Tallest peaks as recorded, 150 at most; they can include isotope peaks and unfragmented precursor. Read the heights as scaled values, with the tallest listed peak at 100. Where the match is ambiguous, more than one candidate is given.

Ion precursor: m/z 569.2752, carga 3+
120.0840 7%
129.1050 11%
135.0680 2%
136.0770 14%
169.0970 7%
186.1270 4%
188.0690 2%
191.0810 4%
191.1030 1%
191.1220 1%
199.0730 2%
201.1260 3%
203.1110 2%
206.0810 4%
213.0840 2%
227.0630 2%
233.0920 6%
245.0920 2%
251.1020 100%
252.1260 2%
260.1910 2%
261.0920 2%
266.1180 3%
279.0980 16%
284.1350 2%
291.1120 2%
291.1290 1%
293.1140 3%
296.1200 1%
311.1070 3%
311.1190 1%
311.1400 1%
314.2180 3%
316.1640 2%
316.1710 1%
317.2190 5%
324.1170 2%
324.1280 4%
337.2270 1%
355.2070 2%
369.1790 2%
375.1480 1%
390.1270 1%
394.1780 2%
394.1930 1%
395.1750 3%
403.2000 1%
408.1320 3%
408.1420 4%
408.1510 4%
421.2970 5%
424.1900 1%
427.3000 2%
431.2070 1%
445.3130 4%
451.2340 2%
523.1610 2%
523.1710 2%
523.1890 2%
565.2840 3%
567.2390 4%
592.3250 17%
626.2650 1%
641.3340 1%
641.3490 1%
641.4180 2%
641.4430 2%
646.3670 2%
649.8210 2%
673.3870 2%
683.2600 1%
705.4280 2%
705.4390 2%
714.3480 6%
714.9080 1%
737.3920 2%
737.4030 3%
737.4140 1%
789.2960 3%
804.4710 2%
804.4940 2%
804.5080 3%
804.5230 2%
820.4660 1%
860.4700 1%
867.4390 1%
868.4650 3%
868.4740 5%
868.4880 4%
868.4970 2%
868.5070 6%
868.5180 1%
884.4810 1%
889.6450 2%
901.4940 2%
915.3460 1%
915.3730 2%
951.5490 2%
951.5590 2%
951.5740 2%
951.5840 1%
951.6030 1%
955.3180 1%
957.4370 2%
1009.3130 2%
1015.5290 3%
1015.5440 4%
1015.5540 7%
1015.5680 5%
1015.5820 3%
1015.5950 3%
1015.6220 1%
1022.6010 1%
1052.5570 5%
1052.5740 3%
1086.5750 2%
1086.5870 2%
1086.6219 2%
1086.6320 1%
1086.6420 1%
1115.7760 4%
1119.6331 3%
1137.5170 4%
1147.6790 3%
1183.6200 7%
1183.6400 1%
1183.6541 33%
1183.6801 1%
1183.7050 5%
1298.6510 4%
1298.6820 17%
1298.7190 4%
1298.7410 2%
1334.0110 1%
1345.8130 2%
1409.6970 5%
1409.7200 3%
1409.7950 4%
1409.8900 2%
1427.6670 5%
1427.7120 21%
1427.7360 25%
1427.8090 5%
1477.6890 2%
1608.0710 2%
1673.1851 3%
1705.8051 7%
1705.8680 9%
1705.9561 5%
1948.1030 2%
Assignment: DYEDPAFYM[+15.9949]LKGKL, probability 99%
Elemental formula: C79H116N16O24S | Precursor mass error: -1.8 ppm | Share of listed intensity explained: 48% | Bonds covered: 10 of 13 | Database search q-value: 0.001 | Source protein: Interleukin-21 receptor (IL21R, Q9HBE5)
Peak labels: y2 = 260.19 | y3 = 317.22 | y4 = 445.31 | y6 = 705.43 | y7 = 868.50 | y8 = 1015.57 | y9 = 1086.59 | y10 = 1183.65 | y10(2+) = 592.33 | y11 = 1298.68 | y12 = 1427.71 | y12(2+) = 714.35 | b2 = 279.10 | b3 = 408.14 | b4 = 523.17 | y4-18 = 427.30 | y6-64 = 641.44 | y7-64 = 804.49 | y8-64 = 951.56 | y9-64 = 1022.60 | y11-17(2+) = 641.33 | y12-18 = 1409.72 | b2-18 = 261.09 | b3-18 = 390.13 | a2 = 251.10 | precursor = 1705.81 | int. PA = 169.10 | int. KG = 186.13 | int. DP = 213.08 | int. YE = 293.11 | int. YM[+15.9949] = 311.11 | int. FY = 311.14 | int. KGK = 314.22 | int. PAF = 316.16 | int. YM[+15.9949]L = 424.19 | int. PAFYM[+15.9949] = 626.27 | immonium Y = 136.08

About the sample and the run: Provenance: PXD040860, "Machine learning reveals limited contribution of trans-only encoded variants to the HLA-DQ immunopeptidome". The sample was prepared from Homo sapiens. Sample details: run type: fraction series; strain: IHW09072; material: HLA-homozygous B lymphoblastoid cells; medium: RPMI with 15% fetal bovine serum and sodium pyruvate; extract: HLA-DQ-bound peptides (SPVL3 antibody affinity eluate); fraction: RP-HPLC fraction 24. Data were acquired on peptides that had not been treated with a protease. Instrument | TripleTOF 5600.